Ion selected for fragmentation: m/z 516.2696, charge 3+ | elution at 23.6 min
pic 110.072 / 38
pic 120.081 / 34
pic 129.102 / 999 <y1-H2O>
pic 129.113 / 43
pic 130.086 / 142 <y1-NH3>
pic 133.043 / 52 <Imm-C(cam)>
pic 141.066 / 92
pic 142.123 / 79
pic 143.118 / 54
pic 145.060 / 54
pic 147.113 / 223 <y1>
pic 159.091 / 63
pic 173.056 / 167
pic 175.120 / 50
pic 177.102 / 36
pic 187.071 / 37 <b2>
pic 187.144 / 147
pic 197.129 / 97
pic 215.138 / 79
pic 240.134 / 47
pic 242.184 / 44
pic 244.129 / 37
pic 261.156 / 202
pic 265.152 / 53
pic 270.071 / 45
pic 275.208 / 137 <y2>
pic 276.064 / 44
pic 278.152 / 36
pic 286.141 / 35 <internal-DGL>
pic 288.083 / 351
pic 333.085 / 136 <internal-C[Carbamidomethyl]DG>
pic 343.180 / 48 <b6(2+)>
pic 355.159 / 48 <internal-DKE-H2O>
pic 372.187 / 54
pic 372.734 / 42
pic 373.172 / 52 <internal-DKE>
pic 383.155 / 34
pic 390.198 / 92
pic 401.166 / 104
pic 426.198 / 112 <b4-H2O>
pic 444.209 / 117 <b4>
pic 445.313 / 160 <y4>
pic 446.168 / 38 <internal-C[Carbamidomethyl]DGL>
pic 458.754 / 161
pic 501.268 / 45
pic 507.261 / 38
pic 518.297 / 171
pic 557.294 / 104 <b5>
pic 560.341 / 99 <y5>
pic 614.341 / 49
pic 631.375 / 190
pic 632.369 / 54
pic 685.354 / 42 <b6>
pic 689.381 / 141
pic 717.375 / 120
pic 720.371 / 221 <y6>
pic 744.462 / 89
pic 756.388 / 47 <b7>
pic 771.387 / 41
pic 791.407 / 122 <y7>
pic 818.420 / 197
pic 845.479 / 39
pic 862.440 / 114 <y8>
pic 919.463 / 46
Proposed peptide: ADKEIQAAC[Carbamidomethyl]DGLKK
Conf.: 99%
Runners-up: none close
Modified residues: carbamidomethylation on C9
Elemental formula: C64H111N19O23S
Precursor error: +3.1 ppm
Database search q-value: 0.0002
Protein's organism: Dreissena polymorpha
Observed mass: 1545.787 Da
Probable co-eluting peptide: DGDLLKENK, 2+, precursor 516.27. Ions: 173.056 (b2), 261.156 (y2), 288.083 (b3), 390.198 (y3), 401.166 (b4), 518.297 (y4), 631.375 (y5), 744.462 (y6), 771.387 (b7)

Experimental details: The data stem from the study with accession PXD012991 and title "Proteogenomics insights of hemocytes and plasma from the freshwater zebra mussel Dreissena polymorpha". Sample organism: Dreissena polymorpha. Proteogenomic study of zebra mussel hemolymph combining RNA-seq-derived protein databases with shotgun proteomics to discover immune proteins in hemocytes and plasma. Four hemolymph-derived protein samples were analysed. Cleavage enzyme: trypsin. Source instrument: Q Exactive.